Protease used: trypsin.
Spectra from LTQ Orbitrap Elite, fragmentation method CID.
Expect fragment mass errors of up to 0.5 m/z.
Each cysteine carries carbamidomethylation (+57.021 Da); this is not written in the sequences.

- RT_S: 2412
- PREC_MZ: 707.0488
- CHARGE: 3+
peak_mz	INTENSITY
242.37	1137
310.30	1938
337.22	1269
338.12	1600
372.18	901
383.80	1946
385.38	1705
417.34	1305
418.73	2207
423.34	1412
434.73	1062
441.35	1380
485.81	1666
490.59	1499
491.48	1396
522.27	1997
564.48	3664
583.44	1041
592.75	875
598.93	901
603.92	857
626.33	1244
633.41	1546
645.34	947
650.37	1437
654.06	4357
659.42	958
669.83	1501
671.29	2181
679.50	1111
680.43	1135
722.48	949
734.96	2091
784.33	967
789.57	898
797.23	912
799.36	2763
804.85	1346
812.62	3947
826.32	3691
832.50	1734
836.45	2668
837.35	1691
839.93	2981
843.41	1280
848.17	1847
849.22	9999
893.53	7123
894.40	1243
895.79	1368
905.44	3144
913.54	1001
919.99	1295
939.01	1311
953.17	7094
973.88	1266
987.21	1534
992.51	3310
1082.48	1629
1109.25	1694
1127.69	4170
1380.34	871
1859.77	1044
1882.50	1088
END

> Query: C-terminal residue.
Lysine, K.

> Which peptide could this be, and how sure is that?
TIGPSAVSVTDVVGNAEVLYK [99%]

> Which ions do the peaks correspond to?
310.30 y2; 423.34 y3; 522.27 y4; 722.48 y6; 836.45 y7; 418.73 y7^2; 893.53 y8; 992.51 y9; 603.92 y11^2; 654.06 y12^2; 797.23 y15^2; 832.50 y16^2; 953.17 y19^2; 626.33 b7; 812.62 b9; 913.54 b10; 1127.69 b12; 564.48 b12^2; 734.96 b16^2; 799.36 b17^2; 849.22 b18^2; 905.44 b19^2; 987.21 b20^2; 645.34 y12-H2O^2; 839.93 b18-H2O^2; 633.41 y5-H2O or b14-H2O^2; 837.35 y7+i; 894.40 y8+i

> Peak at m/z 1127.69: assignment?
The peak at m/z 1127.69 belongs to b12, i.e. the first 12 residues (TIGPSAVSVTDV), charge 1+.

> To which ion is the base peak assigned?
Peak m/z 849.22 -> b18^2: the first 18 residues (TIGPSAVSVTDVVGNAEV), charge 2+.

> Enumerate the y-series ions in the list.
y2, y3, y4, y6, y7, y8, y9, y11, y12, y15, y16 and y19.

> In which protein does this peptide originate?
Lipoprotein (MXAN_2710, Q1D8U6, Myxococcus xanthus), residues 214 to 234.